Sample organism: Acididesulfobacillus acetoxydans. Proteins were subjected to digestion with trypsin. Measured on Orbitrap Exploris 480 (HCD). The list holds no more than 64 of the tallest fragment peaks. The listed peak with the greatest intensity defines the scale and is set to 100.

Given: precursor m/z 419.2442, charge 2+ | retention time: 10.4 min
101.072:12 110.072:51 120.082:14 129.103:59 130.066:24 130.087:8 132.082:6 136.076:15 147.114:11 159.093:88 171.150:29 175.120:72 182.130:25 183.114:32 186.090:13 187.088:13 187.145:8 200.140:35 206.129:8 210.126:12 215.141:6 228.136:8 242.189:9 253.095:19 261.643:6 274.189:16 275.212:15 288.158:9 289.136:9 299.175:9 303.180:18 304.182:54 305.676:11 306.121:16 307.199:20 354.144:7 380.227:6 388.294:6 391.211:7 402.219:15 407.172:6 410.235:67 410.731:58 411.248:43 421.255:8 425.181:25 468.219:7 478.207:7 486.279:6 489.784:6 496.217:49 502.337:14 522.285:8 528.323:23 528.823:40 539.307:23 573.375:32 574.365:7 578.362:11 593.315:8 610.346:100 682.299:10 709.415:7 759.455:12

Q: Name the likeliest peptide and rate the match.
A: QVAQHVR
Match probability: 90%

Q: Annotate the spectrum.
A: 101.072 -> a1 | 110.072 -> imm(H) | 175.120 -> y1 | 200.140 -> a2 | 210.126 -> b2-H2O | 228.136 -> b2 | 261.643 -> y4-NH3++ | 274.189 -> y2 | 299.175 -> b3 | 305.676 -> y5++ | 410.235 -> precursor-H2O++ | 410.731 -> precursor-NH3++ | 411.248 -> y3 | 522.285 -> y4-NH3 | 539.307 -> y4 | 593.315 -> y5-NH3 | 610.346 -> y5 | 709.415 -> y6

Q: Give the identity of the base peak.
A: It is y5 at m/z 610.346: the last 5 residues (AQHVR), charge 1+.